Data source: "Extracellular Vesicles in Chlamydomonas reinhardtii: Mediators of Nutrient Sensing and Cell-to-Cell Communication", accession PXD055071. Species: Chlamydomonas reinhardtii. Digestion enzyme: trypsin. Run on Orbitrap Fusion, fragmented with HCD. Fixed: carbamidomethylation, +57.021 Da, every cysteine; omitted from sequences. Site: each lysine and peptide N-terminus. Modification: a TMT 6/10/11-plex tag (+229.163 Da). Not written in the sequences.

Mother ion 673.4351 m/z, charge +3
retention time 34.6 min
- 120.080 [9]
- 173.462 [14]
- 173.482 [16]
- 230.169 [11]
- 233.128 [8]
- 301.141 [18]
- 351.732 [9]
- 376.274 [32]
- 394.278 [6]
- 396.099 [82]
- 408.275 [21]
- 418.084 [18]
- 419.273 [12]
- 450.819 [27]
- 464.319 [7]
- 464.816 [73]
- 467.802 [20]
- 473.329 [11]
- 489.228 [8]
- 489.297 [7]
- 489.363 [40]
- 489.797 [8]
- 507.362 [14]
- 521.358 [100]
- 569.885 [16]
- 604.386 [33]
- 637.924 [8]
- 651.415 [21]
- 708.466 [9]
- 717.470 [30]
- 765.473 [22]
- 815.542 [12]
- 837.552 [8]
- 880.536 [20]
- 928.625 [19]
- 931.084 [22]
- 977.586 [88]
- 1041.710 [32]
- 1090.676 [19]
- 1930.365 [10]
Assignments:
376.27 → y1 +K
489.36 → y2 +L
604.39 → y3 +D
717.47 → y4 +L
880.54 → y5 +Y
977.59 → y6 +P
489.30 → y6^2
1090.68 → y7 +L
837.55 → y10^2 +KLI
351.73 → b2^2 +DK
815.54 → b3 +L
408.28 → b3^2
928.63 → b4 +I
464.82 → b4^2
1041.71 → b5 +L
521.36 → b5^2
569.89 → b6^2 +P
651.42 → b7^2 +Y
765.47 → b9^2 +LD
230.17 → whole tag
489.80 → y6^2 isotope
Top hit: DKLILPYLDLK
ID confidence: very strong
Also possible: none in contention
Precursor error: +1.9 ppm
Source protein: Isocitrate dehydrogenase [NADP] (CHLRE_04g214500v5, A0A2K3DTT8)
Location: 59-69
Protein's organism: Chlamydomonas reinhardtii
Order not fixed by the main ion series: none